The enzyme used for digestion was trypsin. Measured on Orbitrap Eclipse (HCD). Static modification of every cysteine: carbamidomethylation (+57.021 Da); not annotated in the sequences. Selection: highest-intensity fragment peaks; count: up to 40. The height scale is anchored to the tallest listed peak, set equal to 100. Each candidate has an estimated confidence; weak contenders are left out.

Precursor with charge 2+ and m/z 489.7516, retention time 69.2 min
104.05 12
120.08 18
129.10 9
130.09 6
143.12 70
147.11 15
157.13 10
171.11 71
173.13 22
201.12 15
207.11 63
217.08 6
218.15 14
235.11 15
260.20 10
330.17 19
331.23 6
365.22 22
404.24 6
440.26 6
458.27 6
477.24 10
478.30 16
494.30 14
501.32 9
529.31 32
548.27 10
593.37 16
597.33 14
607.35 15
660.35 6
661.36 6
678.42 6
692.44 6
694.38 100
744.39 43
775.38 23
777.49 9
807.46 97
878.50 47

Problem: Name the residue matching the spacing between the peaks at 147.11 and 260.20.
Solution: gap=113.09; residue=leucine or isoleucine (L/I); residue mass=113.08

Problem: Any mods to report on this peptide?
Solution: No, nothing to report.

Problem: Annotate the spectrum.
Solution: 120.08: Imm-F, 129.10: y1-H2O, 130.09: y1-NH3, 147.11: y1, 207.11: a2, 235.11: b2, 260.20: y2, 597.33: y5, 744.39: y6

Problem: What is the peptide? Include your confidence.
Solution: SFFSSYLK
Reliability: 0.99
Another precursor seems to contribute: VAISELFAK, charge 2, m/z 489.29; its peaks: 171.11: b2, 218.15: y2, 365.22: y3, 478.30: y4, 607.35: y5, 694.38: y6, 807.46: y7, 878.50: y8